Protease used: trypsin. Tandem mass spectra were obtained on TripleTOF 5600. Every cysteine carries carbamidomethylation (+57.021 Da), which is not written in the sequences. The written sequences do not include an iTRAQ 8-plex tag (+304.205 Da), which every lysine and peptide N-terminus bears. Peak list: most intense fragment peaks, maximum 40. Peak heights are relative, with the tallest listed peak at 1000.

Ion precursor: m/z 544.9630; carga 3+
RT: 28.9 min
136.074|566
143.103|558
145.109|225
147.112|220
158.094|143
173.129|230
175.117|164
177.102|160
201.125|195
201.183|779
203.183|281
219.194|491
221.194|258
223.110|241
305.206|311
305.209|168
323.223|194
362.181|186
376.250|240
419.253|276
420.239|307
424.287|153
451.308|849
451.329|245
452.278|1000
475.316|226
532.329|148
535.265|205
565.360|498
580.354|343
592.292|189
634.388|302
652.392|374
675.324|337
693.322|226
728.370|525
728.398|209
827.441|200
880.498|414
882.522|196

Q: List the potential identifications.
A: DDGTLVSYVGFR [0.99]

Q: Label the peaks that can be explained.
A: y(1) = 175.117, y(6) = 728.370, y(7) = 827.441, b(1) = 420.239, b(2) = 535.265, b(3) = 592.292, y(1)-17 = 158.094, y(3)-17 = 362.181, b(4)-18 = 675.324, Imm-Y = 136.074